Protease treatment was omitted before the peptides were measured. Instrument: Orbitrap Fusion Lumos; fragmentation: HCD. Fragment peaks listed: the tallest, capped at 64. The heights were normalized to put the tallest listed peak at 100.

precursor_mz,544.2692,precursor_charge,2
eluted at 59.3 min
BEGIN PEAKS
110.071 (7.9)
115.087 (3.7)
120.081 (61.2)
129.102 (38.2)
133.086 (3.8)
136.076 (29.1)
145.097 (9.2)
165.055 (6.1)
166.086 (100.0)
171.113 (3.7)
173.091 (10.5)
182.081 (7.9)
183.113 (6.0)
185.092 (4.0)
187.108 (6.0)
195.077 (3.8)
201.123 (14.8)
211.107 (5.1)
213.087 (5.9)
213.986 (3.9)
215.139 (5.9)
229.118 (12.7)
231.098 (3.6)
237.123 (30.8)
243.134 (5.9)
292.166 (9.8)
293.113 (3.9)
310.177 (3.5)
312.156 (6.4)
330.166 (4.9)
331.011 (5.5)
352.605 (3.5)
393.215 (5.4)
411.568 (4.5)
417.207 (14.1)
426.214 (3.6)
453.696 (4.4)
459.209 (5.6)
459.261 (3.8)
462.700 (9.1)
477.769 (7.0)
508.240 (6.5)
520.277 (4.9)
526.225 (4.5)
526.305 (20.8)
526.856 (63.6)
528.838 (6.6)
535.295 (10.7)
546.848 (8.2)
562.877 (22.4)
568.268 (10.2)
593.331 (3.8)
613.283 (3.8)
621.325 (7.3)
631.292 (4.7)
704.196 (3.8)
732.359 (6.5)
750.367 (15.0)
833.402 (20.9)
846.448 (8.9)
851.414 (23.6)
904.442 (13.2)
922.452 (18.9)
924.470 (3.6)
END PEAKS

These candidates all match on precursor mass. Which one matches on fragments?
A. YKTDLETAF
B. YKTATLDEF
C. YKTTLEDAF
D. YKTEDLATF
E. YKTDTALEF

A.

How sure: high
What each peak is:
* 166.086 = y1
* 120.081 = F immonium
* 237.123 = y2
* 136.076 = Y immonium
* 851.414 = b7
* 833.402 = b7-H2O
* 922.452 = b8
* 750.367 = b6
* 201.123 = int. DL-CO
* 417.207 = b7-H2O++
* 904.442 = b8-H2O
* 229.118 = int. DL
* 173.091 = int. TA
* 292.166 = b2
* 145.097 = int. TA-CO
* 621.325 = b5
* 508.240 = b4
* 732.359 = b6-H2O
* 312.156 = int. TDL-H2O
* 213.087 = int. ET-H2O
* 215.139 = int. LE-CO
* 243.134 = int. LE
* 459.209 = int. TDLE
* 393.215 = b3
* 330.166 = int. TDL
* 593.331 = a5
* 426.214 = b7++
* 924.470 = y8
* 231.098 = int. ET